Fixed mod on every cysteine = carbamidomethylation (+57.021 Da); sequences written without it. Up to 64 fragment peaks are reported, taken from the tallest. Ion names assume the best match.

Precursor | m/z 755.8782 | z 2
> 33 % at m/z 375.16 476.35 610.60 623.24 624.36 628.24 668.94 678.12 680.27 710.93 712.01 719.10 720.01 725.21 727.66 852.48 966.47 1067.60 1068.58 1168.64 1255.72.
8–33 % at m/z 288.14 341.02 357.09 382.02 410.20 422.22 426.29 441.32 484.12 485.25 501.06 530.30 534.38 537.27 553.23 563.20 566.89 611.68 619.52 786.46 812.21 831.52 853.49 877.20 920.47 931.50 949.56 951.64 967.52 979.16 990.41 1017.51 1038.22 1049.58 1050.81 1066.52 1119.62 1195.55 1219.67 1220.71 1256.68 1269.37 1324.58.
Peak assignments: y2 (288.14), y3 (375.16), b5-H2O (426.29), y4 (476.35), y10++ (534.38), y12++ (628.24), y13++ (678.12), y14++ (727.66), b9 (831.52), y8 (852.48), y8 isotope (853.49), y9 (966.47), y9 isotope (967.52), b11-H2O (1017.51), y10-H2O (1049.58), y10 (1067.60), b12-NH3 (1119.62), y11 (1168.64), y12 (1255.72), y12 isotope (1256.68)
Best match: GVVSTTNN(deam)GGFTSIR
Reliability: good, 95%
Mods: deamidation on N8
Explained intensity: 38%
Bonds covered: 11 of 14

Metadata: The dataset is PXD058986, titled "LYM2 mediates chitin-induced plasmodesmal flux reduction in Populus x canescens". This sample is of Populus tremula x Populus alba origin. The study asks whether poplar LYM2 paralogs and PcLYM2-2 splice variants are made as proteins and bind chitin. Leaf protein extracts of soil-grown grey poplar were enriched on chitin magnetic beads, and the pull-downs were separated by SDS-PAGE, digested in-gel and analysed by LC-MS/MS; there is no control group. Sample details: strain: INRA 717-1B4; material: leaf; extract: chitin bead affinity pull-down, SDS-PAGE gel slice in-gel tryptic digest. Proteins were digested with trypsin. The instrument in this experiment was LTQ Orbitrap Velos. Fragment tolerance: 0.5 m/z.